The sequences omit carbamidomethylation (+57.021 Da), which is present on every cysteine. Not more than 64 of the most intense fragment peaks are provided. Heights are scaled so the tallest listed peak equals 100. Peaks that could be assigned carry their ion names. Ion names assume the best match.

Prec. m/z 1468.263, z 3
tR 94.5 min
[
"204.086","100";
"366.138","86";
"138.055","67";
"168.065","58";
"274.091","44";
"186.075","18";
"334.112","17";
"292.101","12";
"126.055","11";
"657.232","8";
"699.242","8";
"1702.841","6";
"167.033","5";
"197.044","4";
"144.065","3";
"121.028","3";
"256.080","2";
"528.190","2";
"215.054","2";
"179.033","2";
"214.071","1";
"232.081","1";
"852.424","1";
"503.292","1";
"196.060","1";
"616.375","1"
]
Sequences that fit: no confident match
Measured neutral mass: 4401.767 Da

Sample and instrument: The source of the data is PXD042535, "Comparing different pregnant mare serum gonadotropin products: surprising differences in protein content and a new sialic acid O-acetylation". Source organism: Equus caballus. 50 µg of each product digested by modified FASP (3K MWCO filter, DTT reduction, iodoacetamide alkylation) with trypsin or GluC for 16 h, C18 ZipTip desalting; LC-MS/MS on Q Exactive. Enzyme used for proteolysis: trypsin. Measured on Q Exactive.